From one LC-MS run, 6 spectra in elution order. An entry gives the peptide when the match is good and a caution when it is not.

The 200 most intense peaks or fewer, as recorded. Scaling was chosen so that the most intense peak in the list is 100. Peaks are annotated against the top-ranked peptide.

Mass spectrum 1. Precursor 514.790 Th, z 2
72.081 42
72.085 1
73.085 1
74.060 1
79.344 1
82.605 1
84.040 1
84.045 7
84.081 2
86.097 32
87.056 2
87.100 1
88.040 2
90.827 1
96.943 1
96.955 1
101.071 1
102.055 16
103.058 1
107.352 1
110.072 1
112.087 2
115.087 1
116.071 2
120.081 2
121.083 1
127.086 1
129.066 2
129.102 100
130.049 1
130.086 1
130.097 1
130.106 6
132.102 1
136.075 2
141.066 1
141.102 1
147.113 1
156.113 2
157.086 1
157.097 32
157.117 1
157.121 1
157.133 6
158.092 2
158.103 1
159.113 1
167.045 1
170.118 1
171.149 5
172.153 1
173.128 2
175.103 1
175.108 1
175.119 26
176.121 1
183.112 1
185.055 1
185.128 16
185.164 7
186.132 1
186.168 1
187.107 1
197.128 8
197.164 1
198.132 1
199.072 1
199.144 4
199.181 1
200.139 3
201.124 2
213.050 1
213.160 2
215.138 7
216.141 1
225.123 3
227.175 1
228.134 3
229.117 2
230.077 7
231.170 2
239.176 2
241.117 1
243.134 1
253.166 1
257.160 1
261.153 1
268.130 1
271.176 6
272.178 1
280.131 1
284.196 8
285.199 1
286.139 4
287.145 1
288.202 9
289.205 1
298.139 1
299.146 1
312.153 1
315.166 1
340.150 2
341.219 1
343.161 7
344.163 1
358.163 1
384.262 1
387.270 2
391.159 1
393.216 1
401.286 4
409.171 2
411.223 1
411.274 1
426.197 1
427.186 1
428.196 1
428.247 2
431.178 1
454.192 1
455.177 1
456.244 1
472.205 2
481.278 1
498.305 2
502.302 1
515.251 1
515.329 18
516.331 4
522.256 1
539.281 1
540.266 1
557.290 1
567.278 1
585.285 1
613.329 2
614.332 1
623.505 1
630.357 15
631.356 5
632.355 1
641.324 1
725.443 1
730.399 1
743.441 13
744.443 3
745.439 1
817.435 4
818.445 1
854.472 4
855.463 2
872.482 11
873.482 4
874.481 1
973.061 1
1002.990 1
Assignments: y1 175.119 | y2 288.202 | y3 401.286 | y5 630.357 | y6 743.441 | y7 872.482 | b2 157.097 | b3 286.139 | y1-NH3 158.092 | y2-NH3 271.176 | y3-NH3 384.262 | y4-NH3 498.305 | y5-NH3 613.329 | y7-NH3 855.463 | b3-H2O 268.130 | a2 129.102 | int II-CO 199.181 | int NI-CO 200.139 | int VE-CO 201.124 | int EL-CO 215.138 | int EL-H2O 225.123 | int II 227.175 | int NI 228.134 | int VE 229.117 | int DN 230.077 | int EL 243.134 | int ELD-H2O 340.150 | int NII 341.219 | int LDN 343.161 | int ELD 358.163 | int LDNI 456.244 | int ELDN 472.205 | imm. V 72.081 | imm. E-H2O 84.045 | imm. L/I 86.097 | imm. N 87.056 | imm. D 88.040 | imm. E 102.055 | imm. R-NH3 112.087 | imm. V isotope 73.085 | imm. L/I isotope 87.100 | imm. E isotope 103.058 | y1 isotope 176.121 | int EL-CO isotope 216.141 | y2-NH3 isotope 272.178 | b3 isotope 287.145 | y2 isotope 289.205 | int LDN isotope 344.163 | y5-NH3 isotope 614.332 | y5 isotope 631.356 | y5 2nd isotope 632.355 | y6 isotope 744.443 | y7 isotope 873.482 | y7 2nd isotope 874.481
Proposed sequence: GVELDNIIR
Match confidence: 0.85
Other possibilities: something else (confidence 0.15)
Modified residues: none | Backbone bonds with an ion: 6 of 8

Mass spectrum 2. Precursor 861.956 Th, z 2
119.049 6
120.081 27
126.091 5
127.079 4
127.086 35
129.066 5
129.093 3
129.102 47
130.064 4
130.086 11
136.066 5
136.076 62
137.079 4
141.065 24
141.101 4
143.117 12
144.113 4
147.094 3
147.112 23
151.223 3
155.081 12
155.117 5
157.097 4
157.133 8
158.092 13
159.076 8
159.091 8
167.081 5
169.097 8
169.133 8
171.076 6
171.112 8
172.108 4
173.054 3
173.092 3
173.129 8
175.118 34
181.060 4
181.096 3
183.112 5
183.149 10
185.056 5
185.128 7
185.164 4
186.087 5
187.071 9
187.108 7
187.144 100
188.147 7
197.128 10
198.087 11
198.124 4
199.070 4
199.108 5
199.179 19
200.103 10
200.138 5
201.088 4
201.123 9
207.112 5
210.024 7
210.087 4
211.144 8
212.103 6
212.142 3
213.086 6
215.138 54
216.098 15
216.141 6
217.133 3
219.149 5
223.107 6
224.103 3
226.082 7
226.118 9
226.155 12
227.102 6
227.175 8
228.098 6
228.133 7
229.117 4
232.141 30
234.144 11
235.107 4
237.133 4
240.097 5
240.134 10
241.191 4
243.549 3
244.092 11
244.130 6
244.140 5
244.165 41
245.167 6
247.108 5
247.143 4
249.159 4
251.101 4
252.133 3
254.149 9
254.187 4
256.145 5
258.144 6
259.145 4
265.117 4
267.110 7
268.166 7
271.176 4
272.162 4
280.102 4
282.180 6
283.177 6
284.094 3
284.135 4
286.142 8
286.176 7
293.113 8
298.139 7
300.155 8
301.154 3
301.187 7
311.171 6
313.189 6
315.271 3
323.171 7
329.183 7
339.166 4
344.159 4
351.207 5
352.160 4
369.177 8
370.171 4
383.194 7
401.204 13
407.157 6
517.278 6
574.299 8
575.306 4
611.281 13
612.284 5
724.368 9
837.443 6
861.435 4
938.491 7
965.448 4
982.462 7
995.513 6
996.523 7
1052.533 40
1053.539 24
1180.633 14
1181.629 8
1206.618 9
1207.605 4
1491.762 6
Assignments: y1 175.118 | y2 232.141 | y5 611.281 | y6 724.368 | y7 837.443 | y8 938.491 | y9 995.513 | y10 1052.533 | b2 215.138 | b3 286.176 | b4 401.204 | b14 1491.762 | y1-NH3 158.092 | y3-NH3 344.159 | y11-NH3 1206.618 | b2-H2O 197.128 | b3-H2O 268.166 | b4-H2O 383.194 | a2 187.144 | int GGT-H2O 198.087 | int GGT 216.098 | int GTL-H2O 254.149 | int GTL 272.162 | int ADV 286.142 | int LAD 300.155 | int GGTL 329.183 | imm. Y 136.076 | imm. Y isotope 137.079 | a2 isotope 188.147 | b2 isotope 216.141 | y5 isotope 612.284 | y9 isotope 996.523 | y10 isotope 1053.539
Proposed sequence: TLADVK(+43.01)GGTLISYEGR
Match confidence: 0.80
Other possibilities: something else (confidence 0.20)

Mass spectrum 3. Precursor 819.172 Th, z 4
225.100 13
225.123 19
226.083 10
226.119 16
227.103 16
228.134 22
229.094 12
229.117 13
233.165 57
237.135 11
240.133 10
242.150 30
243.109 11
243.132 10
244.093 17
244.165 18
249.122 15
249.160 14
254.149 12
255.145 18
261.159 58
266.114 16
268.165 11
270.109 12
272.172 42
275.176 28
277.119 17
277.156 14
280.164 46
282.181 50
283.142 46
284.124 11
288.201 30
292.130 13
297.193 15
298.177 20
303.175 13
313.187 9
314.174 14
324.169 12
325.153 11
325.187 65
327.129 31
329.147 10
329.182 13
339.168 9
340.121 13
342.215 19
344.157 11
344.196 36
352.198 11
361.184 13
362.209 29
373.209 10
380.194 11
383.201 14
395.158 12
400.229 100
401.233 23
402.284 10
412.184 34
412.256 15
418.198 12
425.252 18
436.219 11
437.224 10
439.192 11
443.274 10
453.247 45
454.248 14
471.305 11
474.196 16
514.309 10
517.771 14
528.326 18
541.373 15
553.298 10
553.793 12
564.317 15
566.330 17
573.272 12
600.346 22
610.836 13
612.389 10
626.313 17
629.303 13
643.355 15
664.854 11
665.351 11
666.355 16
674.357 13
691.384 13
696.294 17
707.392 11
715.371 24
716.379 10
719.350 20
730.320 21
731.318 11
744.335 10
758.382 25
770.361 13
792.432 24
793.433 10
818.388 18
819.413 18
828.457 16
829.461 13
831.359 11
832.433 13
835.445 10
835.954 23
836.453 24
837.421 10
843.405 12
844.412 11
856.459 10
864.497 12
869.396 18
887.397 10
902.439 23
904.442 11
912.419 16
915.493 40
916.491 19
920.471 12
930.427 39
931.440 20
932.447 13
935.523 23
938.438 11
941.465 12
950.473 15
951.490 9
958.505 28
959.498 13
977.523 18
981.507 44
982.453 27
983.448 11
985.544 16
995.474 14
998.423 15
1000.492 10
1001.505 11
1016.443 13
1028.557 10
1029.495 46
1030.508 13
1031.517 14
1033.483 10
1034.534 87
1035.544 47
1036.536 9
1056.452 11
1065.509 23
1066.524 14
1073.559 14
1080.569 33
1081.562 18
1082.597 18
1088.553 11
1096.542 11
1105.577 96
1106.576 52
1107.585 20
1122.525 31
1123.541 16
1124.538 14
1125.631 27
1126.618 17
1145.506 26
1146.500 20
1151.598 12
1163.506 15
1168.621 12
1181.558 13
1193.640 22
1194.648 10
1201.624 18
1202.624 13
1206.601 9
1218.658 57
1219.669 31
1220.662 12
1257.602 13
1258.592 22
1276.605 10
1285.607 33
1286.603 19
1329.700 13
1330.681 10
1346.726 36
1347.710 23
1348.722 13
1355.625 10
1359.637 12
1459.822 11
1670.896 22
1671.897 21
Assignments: y2 303.175 | y3 400.229 | y4 528.326 | y5 691.384 | y6 792.432 | y8 977.523 | y9 1034.534 | y9++ 517.771 | y10 1105.577 | y10++ 553.298 | y11 1218.658 | y12 1346.726 | y13 1459.822 | y15 1670.896 | y15++ 835.954 | y19++ 1073.559 | b8 930.427 | b9 1029.495 | b12 1355.625 | y3-NH3 383.201 | y5-NH3 674.357 | y10-NH3 1088.553 | y11-NH3 1201.624 | y12-NH3 1329.700 | y12-H2O++ 664.854 | b3-H2O 282.181 | b8-H2O 912.419 | a8 902.439 | a9 1001.505 | int LAG 242.150 | int GGQ 243.109 | int QLA 313.187 | int SHV 324.169 | int PNI 325.187 | int PDN 327.129 | int GGQT 344.157 | int FVP 344.196 | int NFV 361.184 | int DSHV 439.192 | int PNIQ 453.247 | int PDNF 474.196 | int PNIQL 566.330 | y3 isotope 401.233 | int PNIQ isotope 454.248 | y12-H2O++ isotope 665.351 | y6 isotope 793.433 | y15++ isotope 836.453 | y9 isotope 1035.544 | y10 isotope 1106.576 | y10 2nd isotope 1107.585 | y11-NH3 isotope 1202.624 | y11 isotope 1219.669 | y11 2nd isotope 1220.662 | y15 isotope 1671.897
Proposed sequence: VSLYQDSHVPDNFVPNIQLAGGQTYKPQR picked at isotope +2
Match confidence: 0.90
Modified residues: none | Backbone bonds with an ion: 16 of 28

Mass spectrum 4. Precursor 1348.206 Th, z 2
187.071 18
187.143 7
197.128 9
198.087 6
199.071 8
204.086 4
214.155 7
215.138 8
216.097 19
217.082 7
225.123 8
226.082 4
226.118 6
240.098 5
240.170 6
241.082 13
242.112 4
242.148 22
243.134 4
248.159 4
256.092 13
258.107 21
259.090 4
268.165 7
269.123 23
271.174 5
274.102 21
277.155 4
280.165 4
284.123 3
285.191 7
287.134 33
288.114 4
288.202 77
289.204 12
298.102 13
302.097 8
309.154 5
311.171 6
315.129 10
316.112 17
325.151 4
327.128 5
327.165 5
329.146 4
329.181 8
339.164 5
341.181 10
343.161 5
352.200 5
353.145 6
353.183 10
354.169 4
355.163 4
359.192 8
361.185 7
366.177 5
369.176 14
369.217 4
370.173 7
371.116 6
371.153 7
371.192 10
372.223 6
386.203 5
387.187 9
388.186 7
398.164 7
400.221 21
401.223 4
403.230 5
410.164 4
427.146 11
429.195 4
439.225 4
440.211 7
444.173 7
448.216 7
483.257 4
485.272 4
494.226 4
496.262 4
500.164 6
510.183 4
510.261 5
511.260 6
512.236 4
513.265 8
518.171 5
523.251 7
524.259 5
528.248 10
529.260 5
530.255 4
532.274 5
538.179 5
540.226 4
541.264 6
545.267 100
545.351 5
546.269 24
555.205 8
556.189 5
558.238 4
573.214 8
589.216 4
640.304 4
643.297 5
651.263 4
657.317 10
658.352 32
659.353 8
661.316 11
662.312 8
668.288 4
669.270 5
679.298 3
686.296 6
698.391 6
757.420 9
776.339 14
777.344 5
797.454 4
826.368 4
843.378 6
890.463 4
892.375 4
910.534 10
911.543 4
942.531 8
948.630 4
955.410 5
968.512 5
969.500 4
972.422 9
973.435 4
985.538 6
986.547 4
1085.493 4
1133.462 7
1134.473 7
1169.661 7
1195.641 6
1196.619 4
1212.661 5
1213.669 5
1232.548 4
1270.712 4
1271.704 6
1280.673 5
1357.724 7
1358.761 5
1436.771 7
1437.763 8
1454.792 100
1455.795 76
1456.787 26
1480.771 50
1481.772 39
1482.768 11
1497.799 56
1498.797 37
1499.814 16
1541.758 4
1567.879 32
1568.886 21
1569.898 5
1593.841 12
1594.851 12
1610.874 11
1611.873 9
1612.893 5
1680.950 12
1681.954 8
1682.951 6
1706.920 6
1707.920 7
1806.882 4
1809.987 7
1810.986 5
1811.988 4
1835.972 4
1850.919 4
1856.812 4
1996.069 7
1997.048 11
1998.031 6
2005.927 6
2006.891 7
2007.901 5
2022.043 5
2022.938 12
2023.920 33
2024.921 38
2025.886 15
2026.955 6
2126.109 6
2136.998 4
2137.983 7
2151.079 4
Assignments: -
Proposed sequence: unassigned

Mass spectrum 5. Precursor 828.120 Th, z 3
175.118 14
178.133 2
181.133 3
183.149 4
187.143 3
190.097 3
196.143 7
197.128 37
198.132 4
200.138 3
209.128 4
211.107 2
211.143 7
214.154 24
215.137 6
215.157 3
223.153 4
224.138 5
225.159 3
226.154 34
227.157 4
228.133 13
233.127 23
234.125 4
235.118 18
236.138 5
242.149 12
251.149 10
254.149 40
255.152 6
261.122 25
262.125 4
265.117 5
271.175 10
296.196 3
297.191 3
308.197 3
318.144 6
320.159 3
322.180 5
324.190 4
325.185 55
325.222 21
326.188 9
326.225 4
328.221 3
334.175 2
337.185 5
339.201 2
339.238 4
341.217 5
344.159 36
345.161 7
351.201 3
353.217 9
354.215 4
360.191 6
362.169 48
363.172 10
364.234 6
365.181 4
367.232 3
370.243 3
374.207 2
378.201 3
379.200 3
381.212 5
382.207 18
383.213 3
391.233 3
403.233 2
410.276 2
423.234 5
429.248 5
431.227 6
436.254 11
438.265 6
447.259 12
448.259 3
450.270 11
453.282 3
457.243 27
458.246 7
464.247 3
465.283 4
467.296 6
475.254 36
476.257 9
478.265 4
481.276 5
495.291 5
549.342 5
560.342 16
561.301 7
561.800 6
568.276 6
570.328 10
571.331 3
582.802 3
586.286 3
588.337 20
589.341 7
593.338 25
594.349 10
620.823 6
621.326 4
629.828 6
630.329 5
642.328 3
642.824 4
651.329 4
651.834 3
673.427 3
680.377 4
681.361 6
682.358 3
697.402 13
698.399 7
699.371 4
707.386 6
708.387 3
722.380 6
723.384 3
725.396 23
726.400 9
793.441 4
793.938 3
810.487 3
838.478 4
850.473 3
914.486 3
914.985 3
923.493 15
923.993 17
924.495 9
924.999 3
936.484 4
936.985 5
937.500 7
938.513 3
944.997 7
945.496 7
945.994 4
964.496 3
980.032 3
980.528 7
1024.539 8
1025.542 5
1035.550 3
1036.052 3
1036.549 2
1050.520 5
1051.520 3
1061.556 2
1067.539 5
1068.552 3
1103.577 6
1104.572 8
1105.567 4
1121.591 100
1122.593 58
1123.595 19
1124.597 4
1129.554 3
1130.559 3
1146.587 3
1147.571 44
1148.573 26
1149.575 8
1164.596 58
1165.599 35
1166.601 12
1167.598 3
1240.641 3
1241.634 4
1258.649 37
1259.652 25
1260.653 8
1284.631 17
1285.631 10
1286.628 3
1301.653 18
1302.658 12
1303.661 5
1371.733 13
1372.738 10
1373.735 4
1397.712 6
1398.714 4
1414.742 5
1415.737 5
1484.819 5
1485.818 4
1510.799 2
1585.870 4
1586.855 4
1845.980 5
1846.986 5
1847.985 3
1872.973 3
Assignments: -
Proposed sequence: unknown

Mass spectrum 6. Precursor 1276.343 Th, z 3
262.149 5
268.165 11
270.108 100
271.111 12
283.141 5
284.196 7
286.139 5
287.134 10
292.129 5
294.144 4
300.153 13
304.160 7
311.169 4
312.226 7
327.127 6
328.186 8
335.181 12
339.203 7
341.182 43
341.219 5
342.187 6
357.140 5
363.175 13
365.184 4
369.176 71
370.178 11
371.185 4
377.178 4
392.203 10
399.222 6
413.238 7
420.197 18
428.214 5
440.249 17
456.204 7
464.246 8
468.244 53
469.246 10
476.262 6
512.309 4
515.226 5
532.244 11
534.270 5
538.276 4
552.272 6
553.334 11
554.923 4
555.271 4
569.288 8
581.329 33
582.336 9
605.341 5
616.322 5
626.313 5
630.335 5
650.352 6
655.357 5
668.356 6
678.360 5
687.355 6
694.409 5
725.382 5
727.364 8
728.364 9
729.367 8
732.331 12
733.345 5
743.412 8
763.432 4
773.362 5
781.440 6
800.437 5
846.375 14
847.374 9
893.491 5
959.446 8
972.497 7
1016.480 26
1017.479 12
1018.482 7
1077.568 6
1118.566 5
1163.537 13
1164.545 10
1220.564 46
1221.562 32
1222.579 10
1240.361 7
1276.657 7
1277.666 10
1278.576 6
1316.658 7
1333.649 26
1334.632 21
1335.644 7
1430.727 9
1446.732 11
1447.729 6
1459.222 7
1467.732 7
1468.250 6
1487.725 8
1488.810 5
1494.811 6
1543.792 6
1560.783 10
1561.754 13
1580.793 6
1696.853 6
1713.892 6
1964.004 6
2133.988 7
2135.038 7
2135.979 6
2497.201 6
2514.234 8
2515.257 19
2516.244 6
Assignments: y2 304.160 | y4 532.244 | y6 732.331 | y7 846.375 | y8 959.446 | y9 1016.480 | y10 1163.537 | y11 1220.564 | y12 1333.649 | y13 1446.732 | y14 1560.783 | y24 2514.234 | b6 569.288 | b7 668.356 | b8 781.440 | b22++ 1077.568 | y2-NH3 287.134 | y4-NH3 515.226 | y18-H2O++ 972.497 | b7-H2O 650.352 | b8-H2O 763.432 | b34-NH3++ 1696.853 | int PVA 268.165 | int PGD 270.108 | int VAI 284.196 | int VVI 312.226 | int IPAG 339.203 | int LNL 341.219 | int SPGD 357.140 | int PGDV 369.176 | int PAGH(+57.02) 420.197 | int INAE 428.214 | int PGDVV 468.244 | int PVAITA 553.334 | int PGDVVI 581.329 | int PGD isotope 271.111 | int PGDV isotope 370.178 | int PGDVV isotope 469.246 | int PGDVVI isotope 582.336 | y7 isotope 847.374 | y9 isotope 1017.479 | y9 2nd isotope 1018.482 | y10 isotope 1164.545 | y11 isotope 1221.562 | y13 isotope 1447.729 | y24 isotope 2515.257 | y24 2nd isotope 2516.244
Proposed sequence: LSPGDVVIIPAGH(+57.02)PVAITASSNLNLLGFGINAENNER
Match confidence: 0.30
Other possibilities: something else (confidence 0.70)

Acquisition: The protein sample was treated with trypsin for digestion. Fragmentation method: HCD.